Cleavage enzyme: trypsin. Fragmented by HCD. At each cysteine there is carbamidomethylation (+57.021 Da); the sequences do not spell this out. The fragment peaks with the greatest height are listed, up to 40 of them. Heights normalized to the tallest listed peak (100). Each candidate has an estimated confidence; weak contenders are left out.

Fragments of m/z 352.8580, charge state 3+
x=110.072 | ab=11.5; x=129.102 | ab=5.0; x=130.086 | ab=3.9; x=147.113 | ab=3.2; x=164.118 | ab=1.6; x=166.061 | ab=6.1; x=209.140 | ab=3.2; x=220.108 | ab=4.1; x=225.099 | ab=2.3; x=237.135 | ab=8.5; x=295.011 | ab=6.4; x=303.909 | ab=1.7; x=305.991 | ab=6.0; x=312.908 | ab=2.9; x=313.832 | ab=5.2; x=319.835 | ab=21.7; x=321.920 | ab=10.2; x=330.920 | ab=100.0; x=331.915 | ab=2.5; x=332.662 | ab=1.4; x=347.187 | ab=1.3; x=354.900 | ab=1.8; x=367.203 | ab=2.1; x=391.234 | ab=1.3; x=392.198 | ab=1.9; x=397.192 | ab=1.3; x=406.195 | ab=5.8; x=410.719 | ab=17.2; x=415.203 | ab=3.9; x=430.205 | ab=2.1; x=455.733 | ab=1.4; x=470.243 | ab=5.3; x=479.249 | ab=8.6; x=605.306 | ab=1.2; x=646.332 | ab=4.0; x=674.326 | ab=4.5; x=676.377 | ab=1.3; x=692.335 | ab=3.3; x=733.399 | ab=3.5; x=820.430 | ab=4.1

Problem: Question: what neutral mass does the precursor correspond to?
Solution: In daltons, 1055.552, from (m/z − 1.00728) × 3.

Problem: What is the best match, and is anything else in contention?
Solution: VHSGERPFK
Est. probability: 0.99

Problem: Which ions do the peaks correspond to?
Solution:
  110.072 Imm-H
  129.102 y1-H2O
  130.086 y1-NH3
  147.113 y1
  209.140 a2
  237.135 b2
  319.835 y8 3+
  367.203 y6 2+
  391.234 y3
  410.719 y7 2+
  430.205 internal SGER
  455.733 b8 2+
  470.243 y8-H2O 2+
  479.249 y8 2+
  676.377 y5
  733.399 y6
  820.430 y7